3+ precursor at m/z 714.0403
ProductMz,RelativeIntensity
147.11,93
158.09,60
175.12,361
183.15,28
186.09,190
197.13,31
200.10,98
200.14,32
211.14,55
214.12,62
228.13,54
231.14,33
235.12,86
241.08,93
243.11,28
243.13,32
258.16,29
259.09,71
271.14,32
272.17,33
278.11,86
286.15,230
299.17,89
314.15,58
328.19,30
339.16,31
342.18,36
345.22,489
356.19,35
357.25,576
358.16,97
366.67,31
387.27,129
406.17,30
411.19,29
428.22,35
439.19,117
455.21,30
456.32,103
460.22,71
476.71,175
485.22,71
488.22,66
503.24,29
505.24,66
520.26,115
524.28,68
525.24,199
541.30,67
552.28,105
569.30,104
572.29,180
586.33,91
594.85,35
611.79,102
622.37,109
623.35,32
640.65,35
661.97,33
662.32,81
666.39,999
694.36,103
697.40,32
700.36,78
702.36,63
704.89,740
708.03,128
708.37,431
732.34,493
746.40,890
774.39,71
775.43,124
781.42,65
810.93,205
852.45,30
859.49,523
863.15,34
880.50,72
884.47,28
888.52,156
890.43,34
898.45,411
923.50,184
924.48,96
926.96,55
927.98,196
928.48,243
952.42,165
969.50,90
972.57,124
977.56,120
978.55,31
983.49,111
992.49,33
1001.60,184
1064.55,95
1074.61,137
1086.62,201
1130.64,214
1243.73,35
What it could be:
1. [Acetyl]-SRPHPDYGPPPPLRADGLR [near certain]
Precursor error: +0.8 ppm; Cleavages seen: 9 of 18; Organism: Frankia alni
Peak assignments: y13^2 (704.89); b6 (732.34); y3 (345.22); parent-NH3^3 (708.37); b16^2 (898.45); y1 (175.12); y17^2 isotope (928.48); b2 (286.15); y15^2 (810.93); b9^2 (525.24); y17^2 (927.98); b8^2 (476.71); b8 (952.42); y10-NH3 (1074.61); parent-H2O^3 (708.03); y9-NH3 (977.56); b4 (520.26); b18^2 (983.49); b6-NH3^2 (358.16); y11-NH3^2 (586.33); b12-NH3^2 (662.32); y8-NH3 (880.50); y1-NH3 (158.09); b17^2 (926.96); y11^2 (594.85); y12^2 (623.35); b6^2 (366.67); b4-NH3 (503.24); a2 (258.16)
Likely also present: ANIELLNETGVKK, 2+, precursor 714.91. Ions: y1 (147.11); b2 (186.09); b3 (299.17); b4 (428.22); b5 (541.30); y7 (775.43); y8 (888.52); y9 (1001.60); y10 (1130.64); y11 (1243.73)

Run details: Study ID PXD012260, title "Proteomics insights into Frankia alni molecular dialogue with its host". Source organism: Frankia alni ACN14a. enzyme=trypsin. The instrument in this experiment was Q Exactive.